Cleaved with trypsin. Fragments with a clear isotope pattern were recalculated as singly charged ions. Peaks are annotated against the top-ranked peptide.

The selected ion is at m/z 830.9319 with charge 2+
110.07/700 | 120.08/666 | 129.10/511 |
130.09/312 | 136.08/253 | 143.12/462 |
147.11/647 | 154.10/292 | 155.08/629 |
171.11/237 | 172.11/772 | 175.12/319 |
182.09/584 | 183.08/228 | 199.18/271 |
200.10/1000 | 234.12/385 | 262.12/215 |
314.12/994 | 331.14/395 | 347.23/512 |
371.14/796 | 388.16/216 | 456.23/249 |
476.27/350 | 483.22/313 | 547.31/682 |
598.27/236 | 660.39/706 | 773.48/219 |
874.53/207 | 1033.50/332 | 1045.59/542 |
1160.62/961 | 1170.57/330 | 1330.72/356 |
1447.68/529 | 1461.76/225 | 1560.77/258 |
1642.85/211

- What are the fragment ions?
  y1 +K = 147.11, y3 +SL = 347.23, y4 +E = 476.27, y5 +A = 547.31, y6 +L = 660.39, y7 +I = 773.48, y8 +T = 874.53, y10 +GN = 1045.59, y11 +D = 1160.62, y13 +GI = 1330.72, y14 +M = 1461.76, b2 +QA = 200.10, b3 +M = 331.14, b4 +G = 388.16, y1-18 = 129.10, y1-17 = 130.09, b2-18 = 182.09, b2-17 = 183.08, b3-17 = 314.12, b4-17 = 371.14, b6-18 = 598.27, a2 = 172.11, int(GI-28) = 143.12, int(GI) = 171.11

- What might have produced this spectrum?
  QAMGIDGNTILAESLK
Probability: 99%

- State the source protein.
  2-hydroxyacyl-CoA lyase (LOC118271809, A0A9R0ELX8, Spodoptera frugiperda), residues 23 to 38 (other genes whose proteins hold it: 2).

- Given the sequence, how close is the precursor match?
  With a calculated m/z of 830.9324, the error comes to -0.6 ppm.

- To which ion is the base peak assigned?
  Ion: b2. m/z: 200.10. Corresponds to the first 2 residues (QA), charge 1+.